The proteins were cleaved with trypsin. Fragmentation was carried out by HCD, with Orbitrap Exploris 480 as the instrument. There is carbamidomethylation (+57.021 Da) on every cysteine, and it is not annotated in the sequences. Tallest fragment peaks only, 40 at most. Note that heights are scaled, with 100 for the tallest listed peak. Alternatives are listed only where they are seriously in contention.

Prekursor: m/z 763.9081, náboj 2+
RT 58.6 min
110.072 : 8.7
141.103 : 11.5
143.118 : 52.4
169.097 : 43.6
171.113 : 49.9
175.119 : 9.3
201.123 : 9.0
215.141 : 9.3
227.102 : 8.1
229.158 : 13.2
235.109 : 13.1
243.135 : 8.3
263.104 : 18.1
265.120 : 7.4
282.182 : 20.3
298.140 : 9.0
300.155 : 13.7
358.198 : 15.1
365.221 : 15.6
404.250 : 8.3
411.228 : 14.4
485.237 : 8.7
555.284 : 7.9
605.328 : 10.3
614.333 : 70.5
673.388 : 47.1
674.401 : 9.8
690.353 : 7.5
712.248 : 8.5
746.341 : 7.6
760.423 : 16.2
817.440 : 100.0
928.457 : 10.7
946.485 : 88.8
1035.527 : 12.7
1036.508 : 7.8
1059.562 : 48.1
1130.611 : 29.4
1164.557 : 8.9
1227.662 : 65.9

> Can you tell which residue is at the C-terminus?
Lysine (K)

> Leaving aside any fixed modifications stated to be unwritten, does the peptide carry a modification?
No, none to report.

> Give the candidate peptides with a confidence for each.
AVEPALEGSPTAGSLK
Estimated probability: 99%

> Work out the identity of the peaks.
y9 at 817.440, y10 at 946.485, y13(2+) at 614.333, y13 at 1227.662, a2 at 143.118, b2 at 171.113, y11 at 1059.562, y7 at 673.388, int(PA) at 169.097, y12 at 1130.611, int(PAL) at 282.182, y8 at 760.423, b3 at 300.155, int(PA-CO) at 141.103, y13-H2O(2+) at 605.328, int(LE-CO) at 215.141, int(EPA) at 298.140, int(SL) at 201.123, y4 at 404.250, int(LE) at 243.135, int(EP) at 227.102

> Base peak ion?
The signal at m/z 817.440 corresponds to y9, namely the last 9 residues (GSPTAGSLK), charge 1+.

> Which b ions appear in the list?
b2 and b3.